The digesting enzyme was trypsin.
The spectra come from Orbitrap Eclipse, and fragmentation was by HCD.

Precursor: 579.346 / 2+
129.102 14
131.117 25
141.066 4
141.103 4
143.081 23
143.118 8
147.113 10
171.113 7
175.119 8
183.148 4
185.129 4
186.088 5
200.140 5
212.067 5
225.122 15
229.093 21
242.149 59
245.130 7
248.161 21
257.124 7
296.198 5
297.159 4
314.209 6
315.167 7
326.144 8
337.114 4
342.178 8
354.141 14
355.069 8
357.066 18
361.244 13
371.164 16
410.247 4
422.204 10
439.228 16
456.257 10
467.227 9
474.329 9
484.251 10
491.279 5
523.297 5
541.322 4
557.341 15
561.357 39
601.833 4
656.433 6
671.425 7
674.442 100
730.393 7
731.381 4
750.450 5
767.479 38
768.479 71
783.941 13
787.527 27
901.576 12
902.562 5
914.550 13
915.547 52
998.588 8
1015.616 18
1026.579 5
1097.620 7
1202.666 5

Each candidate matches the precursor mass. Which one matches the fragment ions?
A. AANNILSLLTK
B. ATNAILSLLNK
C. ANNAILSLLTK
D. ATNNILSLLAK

Answer A: AANNILSLLTK.

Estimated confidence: 99%
Peaks accounted for:
  674.44 y6
  561.36 y5
  787.53 y7
  143.08 b2
  248.16 y2
  1015.62 y9
  371.16 b4
  129.10 y1-H2O
  354.14 b4-NH3
  361.24 y3
  901.58 y8
  484.25 b5
  456.26 a5
  147.11 y1
  467.23 b5-NH3
  474.33 y4
  998.59 y9-NH3
  342.18 int(NNI)
  257.12 b3
  314.21 int(ILS)
  656.43 y6-H2O
  296.20 int(ILS-H2O)